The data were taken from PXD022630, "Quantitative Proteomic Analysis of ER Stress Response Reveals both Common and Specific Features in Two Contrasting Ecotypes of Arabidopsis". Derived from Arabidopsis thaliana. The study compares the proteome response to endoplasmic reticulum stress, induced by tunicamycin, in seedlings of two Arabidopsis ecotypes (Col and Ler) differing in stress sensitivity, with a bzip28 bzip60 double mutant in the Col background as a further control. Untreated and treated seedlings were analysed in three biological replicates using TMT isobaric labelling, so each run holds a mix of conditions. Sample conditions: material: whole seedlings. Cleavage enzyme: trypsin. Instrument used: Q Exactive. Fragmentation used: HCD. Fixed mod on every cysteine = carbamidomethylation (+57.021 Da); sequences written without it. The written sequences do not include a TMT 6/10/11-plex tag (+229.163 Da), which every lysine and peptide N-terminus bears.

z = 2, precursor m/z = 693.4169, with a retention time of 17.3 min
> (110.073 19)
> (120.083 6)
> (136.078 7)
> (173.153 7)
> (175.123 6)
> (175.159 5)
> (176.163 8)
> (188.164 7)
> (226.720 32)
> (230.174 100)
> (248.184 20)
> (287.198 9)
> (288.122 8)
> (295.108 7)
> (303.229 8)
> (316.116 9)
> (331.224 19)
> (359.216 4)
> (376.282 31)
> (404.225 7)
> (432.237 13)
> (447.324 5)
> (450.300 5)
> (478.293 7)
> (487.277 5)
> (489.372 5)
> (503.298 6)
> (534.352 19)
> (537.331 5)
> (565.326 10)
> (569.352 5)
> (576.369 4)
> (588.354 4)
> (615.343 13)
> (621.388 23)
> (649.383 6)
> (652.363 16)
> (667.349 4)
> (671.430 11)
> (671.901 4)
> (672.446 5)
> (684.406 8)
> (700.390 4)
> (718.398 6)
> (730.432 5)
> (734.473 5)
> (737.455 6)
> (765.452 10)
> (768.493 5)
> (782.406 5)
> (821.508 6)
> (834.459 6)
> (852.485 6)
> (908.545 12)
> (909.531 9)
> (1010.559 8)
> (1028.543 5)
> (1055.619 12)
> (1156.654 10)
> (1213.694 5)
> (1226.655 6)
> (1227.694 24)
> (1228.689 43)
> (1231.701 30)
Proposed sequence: TFSSISGTK (0.99)
Modified residues: only the fixed ones
Calculated mass: 1384.7968 Da
Precursor error: +16.2 ppm
Backbone bonds with an ion: 7 of 8
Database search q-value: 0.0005
Protein: Prohibitin-3, mitochondrial (PHB3, O04331)
Organism: Arabidopsis thaliana
Measured neutral mass: 1384.819 Da
Order taken from the database: G7-T8
Fragment ions: y1 +K at 376.282, y3 +GT at 534.352, y4 +S at 621.388, y5 +I at 734.473, y6 +S at 821.508, y7 +S at 908.545, y8 +F at 1055.619, b1 +T at 331.224, b2 +F at 478.293, b3 +S at 565.326, b4 +S at 652.363, b5 +I at 765.452, b6 +S at 852.485, b8 +GT at 1010.559, b6-H2O at 834.459, a1 at 303.229, a2 at 450.300, a3 at 537.331, a5 at 737.455, p-H2O^2 at 684.406, immonium F at 120.083, tag ion at 230.174